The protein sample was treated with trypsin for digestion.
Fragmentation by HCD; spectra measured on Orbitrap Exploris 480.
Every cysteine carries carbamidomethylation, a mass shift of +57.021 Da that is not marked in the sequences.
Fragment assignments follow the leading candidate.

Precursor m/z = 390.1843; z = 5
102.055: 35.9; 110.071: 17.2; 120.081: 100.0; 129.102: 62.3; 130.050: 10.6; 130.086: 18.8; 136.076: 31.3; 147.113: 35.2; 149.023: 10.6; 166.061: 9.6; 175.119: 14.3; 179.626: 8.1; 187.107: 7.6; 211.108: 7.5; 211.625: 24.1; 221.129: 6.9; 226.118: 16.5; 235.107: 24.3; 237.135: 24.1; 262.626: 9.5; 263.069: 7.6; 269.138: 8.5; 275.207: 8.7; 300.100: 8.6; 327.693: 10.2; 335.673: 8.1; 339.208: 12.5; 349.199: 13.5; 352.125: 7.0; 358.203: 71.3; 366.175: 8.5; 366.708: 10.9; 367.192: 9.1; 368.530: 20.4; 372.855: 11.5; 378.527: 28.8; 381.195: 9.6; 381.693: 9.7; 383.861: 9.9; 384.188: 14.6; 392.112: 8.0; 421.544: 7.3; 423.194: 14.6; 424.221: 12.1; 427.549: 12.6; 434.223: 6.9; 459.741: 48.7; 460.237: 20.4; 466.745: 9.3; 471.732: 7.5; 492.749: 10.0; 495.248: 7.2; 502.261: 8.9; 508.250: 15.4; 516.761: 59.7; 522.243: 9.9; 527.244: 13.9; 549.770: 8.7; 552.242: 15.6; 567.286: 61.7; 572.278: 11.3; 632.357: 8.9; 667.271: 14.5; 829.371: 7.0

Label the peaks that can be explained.
175.119: y1
366.708: y6^2
424.221: y7^2
459.741: y8^2
516.761: y9^2
567.286: y10^2
378.527: y10^3
427.549: y11^3
237.135: b2
366.175: b3
423.194: b4
552.242: b5
667.271: b6
502.261: y4-17
508.250: y9-17^2
102.055: imm(E)
110.071: imm(H)
120.081: imm(F)

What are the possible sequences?
- VHEGEDFTNADRGSKER (confident)

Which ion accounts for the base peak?
At m/z 120.081 the ion is imm(F), which denotes the immonium ion of phenylalanine.

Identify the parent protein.
Elongation factor G (fusA_2, A0A6N2VNU6, Bacteroides intestinalis), residues 327 to 343 (shared; other genes: 4).